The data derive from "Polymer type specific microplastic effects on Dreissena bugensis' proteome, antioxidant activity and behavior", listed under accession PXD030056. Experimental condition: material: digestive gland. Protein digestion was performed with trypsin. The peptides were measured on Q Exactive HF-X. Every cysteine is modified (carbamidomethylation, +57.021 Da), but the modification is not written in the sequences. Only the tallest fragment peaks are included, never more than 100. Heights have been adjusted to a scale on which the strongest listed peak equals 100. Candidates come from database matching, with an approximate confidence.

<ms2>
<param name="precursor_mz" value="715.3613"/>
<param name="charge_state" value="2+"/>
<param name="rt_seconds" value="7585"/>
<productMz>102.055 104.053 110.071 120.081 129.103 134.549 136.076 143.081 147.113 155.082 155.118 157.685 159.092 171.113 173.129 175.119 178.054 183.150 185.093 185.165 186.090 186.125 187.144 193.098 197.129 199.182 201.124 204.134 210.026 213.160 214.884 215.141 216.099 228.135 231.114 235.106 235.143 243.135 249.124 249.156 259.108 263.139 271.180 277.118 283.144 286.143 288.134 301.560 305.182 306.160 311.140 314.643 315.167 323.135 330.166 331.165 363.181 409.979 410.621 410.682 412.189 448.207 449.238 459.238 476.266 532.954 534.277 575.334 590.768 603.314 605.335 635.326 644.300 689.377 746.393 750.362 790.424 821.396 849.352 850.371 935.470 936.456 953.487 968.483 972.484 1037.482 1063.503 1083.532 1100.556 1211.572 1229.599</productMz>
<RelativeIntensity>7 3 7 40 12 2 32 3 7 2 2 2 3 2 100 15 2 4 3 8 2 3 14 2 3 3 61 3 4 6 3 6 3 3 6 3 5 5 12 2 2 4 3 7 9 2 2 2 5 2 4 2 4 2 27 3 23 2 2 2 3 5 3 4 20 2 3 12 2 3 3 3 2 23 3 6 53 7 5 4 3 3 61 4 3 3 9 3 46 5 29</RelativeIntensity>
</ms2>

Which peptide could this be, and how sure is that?
SLEFYTNVLGMR 99%

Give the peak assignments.
immonium E = 102.055, immonium M = 104.053, immonium F = 120.081, immonium Y = 136.076, internal-LG = 171.113, a2 = 173.129, y1 = 175.119, internal-VL-CO = 185.165, b2 = 201.124, internal-VL = 213.160, internal-LE-CO = 215.141, internal-TN = 216.099, internal-LE = 243.135, internal-EF-CO = 249.124, internal-EF-H2O = 259.108, internal-EF = 277.118, internal-FY-CO = 283.144, y2 = 306.160, internal-FY = 311.140, internal-TNV = 315.167, b3 = 330.166, y3 = 363.181, internal-FYT = 412.189, y4-NH3 = 459.238, y4 = 476.266, y5 = 575.334, y6 = 689.377, y7 = 790.424, y8-H2O = 935.470, y8 = 953.487, y9-NH3 = 1083.532, y9 = 1100.556, y10 = 1229.599

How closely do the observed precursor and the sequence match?
m/z calculated: 715.3608. Resulting error: +0.6 ppm.